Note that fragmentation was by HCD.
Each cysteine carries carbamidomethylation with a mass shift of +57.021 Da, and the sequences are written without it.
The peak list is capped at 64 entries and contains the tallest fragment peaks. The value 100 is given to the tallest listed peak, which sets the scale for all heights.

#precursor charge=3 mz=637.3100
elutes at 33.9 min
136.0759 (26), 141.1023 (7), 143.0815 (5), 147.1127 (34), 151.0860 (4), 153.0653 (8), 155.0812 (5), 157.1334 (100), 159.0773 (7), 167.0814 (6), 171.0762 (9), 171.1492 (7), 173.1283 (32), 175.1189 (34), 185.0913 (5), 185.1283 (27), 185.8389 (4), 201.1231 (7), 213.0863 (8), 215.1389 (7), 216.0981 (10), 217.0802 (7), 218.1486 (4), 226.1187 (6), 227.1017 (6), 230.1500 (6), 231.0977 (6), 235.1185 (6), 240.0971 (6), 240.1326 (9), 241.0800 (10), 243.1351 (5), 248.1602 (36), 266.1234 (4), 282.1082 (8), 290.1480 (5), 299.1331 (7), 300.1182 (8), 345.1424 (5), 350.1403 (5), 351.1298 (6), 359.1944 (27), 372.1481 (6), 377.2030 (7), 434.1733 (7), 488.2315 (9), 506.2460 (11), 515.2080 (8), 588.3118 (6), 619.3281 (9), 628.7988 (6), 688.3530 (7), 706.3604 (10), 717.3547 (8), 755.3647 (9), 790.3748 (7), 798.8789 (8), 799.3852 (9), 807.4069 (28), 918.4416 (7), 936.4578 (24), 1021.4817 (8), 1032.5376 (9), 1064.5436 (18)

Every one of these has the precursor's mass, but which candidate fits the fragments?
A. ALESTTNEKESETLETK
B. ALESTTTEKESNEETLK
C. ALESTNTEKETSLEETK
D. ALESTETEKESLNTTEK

Best fit: C

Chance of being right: 0.99
Assignments:
ion	m/z
a2	157.1334
y2	248.1602
y1	147.1127
SL-28 internal	173.1283
y7	807.4069
b2	185.1283
y3-18	359.1944
y8	936.4578
y9	1064.5436
y4	506.2460
y6	706.3604
TN internal	216.0981
y13(2+)	755.3647
y5	619.3281
y14(2+) iso1	799.3852
y4-18	488.2315
y14(2+)	798.8789
TE-18 internal	213.0863
y7-17	790.3748
y6-18	688.3530
y8-18	918.4416
SL internal	201.1231
y3	377.2030
ES internal	217.0802
LE-28 internal	215.1389
TE internal	231.0977
y2-18	230.1500
LE internal	243.1351
NTE internal	345.1424